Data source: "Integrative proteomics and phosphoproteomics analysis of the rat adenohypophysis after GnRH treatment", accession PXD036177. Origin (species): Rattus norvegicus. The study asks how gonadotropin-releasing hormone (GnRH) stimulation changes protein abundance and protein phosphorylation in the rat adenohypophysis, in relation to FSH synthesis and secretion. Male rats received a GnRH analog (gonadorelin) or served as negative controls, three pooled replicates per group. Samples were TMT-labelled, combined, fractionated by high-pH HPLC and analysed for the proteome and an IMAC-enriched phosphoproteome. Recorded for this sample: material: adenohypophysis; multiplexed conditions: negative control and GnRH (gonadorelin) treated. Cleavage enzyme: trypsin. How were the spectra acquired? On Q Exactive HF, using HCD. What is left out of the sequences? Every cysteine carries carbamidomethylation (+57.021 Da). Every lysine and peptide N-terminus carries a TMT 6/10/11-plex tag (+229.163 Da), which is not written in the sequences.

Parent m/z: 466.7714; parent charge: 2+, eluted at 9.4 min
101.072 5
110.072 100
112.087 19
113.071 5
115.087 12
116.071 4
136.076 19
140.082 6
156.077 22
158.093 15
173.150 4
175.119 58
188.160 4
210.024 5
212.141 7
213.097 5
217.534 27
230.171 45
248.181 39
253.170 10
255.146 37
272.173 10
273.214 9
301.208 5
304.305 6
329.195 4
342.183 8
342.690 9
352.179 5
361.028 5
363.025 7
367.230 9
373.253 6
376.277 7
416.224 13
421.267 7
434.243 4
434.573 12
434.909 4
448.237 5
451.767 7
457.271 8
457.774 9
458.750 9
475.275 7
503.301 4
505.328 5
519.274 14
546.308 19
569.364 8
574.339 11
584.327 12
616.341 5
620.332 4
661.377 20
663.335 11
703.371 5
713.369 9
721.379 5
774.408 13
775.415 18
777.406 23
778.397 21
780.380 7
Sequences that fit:
- SLSSGPR [60%]
- SSVASPR [25%]
The fragments do not clearly separate these candidates.
Precursor neutral mass: 931.528 Da
Identified fragments for the first candidate: [(112.087, "imm. R-17"), (158.093, "y1-17"), (175.119, "y1"), (230.171, "whole tag"), (255.146, "y2-17"), (272.173, "y2"), (329.195, "y3"), (416.224, "y4"), (457.774, "p-18(2+)"), (616.341, "y6"), (661.377, "b5")]